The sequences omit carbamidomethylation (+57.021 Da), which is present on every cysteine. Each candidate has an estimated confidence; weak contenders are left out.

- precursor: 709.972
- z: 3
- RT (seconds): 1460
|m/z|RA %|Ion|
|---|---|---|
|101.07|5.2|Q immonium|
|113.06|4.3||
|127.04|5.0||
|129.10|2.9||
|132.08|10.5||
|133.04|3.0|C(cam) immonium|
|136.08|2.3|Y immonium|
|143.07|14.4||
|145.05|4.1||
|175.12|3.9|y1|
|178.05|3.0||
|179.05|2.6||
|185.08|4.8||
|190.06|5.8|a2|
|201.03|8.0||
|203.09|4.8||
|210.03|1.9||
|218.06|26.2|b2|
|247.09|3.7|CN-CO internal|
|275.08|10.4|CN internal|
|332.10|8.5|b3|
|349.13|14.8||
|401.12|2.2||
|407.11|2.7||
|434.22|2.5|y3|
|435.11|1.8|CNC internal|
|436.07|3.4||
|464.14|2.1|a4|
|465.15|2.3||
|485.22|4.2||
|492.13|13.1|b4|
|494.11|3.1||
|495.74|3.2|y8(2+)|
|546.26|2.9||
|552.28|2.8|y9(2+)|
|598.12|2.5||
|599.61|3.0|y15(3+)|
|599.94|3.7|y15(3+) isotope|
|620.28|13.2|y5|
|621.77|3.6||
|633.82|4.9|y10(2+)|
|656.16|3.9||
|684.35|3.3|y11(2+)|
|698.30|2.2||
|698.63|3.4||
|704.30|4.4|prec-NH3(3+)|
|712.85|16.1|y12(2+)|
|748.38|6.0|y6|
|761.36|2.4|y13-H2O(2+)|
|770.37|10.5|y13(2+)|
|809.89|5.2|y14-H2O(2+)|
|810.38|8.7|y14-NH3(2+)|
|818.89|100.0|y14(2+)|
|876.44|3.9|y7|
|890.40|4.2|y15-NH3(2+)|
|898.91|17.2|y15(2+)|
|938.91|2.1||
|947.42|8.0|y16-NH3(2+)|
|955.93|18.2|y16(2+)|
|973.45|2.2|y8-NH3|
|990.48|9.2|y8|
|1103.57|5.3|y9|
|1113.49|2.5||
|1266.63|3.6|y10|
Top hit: GCNCPDGTYLNQKGECVR
Certainty: 99%
Also possible: none close
Mods: only the fixed ones; Chemical formula: C84H134N28O31S3; Calculated monoisotopic mass: 2126.8932 Da; Bonds covered: 14 of 17; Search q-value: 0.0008; From protein: Mucin-6 (MUC6, Q6W4X9); Taxon: Homo sapiens; Precursor neutral mass: 2126.894 Da; Order taken from the database: G1-C2, G14-E15, C16-V17

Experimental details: Source species: Homo sapiens. Sample conditions: genotype: wild type. Undigested sample; no protease applied. Instrument for these spectra: Orbitrap Exploris 480.